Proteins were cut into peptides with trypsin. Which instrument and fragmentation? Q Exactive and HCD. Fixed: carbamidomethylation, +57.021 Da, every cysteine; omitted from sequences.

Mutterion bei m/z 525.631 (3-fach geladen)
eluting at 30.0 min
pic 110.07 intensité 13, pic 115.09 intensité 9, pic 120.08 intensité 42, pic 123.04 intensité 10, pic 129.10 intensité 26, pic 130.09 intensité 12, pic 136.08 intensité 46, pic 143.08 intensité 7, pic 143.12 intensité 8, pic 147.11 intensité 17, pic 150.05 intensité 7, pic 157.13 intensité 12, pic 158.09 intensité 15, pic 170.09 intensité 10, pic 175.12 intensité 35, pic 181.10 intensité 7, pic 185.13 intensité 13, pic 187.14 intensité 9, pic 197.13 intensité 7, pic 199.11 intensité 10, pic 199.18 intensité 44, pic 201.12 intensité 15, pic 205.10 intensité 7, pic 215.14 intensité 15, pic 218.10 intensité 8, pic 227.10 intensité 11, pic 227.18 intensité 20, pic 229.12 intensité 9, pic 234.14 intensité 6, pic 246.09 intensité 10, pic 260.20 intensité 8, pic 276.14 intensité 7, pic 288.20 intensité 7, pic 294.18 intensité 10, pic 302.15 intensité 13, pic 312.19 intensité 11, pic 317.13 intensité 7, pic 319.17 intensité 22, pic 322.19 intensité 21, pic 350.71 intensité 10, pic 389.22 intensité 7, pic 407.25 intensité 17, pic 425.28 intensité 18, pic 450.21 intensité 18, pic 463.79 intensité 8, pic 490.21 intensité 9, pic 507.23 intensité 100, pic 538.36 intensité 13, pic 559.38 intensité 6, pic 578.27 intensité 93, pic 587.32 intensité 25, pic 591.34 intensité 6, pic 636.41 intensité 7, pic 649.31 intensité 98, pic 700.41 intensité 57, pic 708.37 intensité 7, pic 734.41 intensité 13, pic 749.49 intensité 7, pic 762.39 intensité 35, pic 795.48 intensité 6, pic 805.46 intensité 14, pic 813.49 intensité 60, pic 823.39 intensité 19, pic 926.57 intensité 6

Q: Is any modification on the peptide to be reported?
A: Yes, this peptide has oxidation on M1.

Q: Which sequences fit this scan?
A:
  M(+15.99)KPTLLLLAAGMGSR, probability 99%

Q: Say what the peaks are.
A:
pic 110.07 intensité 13 unassigned, pic 115.09 intensité 9 internal AA-CO, pic 120.08 intensité 42 unassigned, pic 123.04 intensité 10 unassigned, pic 129.10 intensité 26 unassigned, pic 130.09 intensité 12 unassigned, pic 136.08 intensité 46 unassigned, pic 143.08 intensité 7 internal AA, pic 143.12 intensité 8 unassigned, pic 147.11 intensité 17 unassigned, pic 150.05 intensité 7 unassigned, pic 157.13 intensité 12 internal LA-CO, pic 158.09 intensité 15 y1-NH3, pic 170.09 intensité 10 unassigned, pic 175.12 intensité 35 y1, pic 181.10 intensité 7 internal PT-H2O, pic 185.13 intensité 13 internal LA, pic 187.14 intensité 9 internal TL-CO, pic 197.13 intensité 7 internal TL-H2O, pic 199.11 intensité 10 internal PT, pic 199.18 intensité 44 internal LL-CO, pic 201.12 intensité 15 unassigned, pic 205.10 intensité 7 unassigned, pic 215.14 intensité 15 internal TL, pic 218.10 intensité 8 unassigned, pic 227.10 intensité 11 unassigned, pic 227.18 intensité 20 internal LL, pic 229.12 intensité 9 unassigned, pic 234.14 intensité 6 unassigned, pic 246.09 intensité 10 internal GMG, pic 260.20 intensité 8 unassigned, pic 276.14 intensité 7 b2, pic 288.20 intensité 7 unassigned, pic 294.18 intensité 10 internal PTL-H2O, pic 302.15 intensité 13 y3-NH3, pic 312.19 intensité 11 internal PTL, pic 317.13 intensité 7 internal AGMG, pic 319.17 intensité 22 y3, pic 322.19 intensité 21 unassigned, pic 350.71 intensité 10 b6++, pic 389.22 intensité 7 unassigned, pic 407.25 intensité 17 b7++, pic 425.28 intensité 18 internal PTLL, pic 450.21 intensité 18 y4, pic 463.79 intensité 8 b8++, pic 490.21 intensité 9 y5-NH3, pic 507.23 intensité 100 y5, pic 538.36 intensité 13 internal PTLLL, pic 559.38 intensité 6 unassigned, pic 578.27 intensité 93 y6, pic 587.32 intensité 25 b5, pic 591.34 intensité 6 unassigned, pic 636.41 intensité 7 b6-CH4SO, pic 649.31 intensité 98 y7, pic 700.41 intensité 57 b6, pic 708.37 intensité 7 unassigned, pic 734.41 intensité 13 unassigned, pic 749.49 intensité 7 b7-CH4SO, pic 762.39 intensité 35 y8, pic 795.48 intensité 6 b7-H2O, pic 805.46 intensité 14 unassigned, pic 813.49 intensité 60 b7, pic 823.39 intensité 19 unassigned, pic 926.57 intensité 6 b8

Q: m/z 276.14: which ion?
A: m/z 276.14 represents b2, namely the first 2 residues (MK), charge 1+.

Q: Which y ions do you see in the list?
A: y1, y3, y4, y5, y6, y7 and y8.

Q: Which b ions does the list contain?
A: b2, b5, b6, b7 and b8.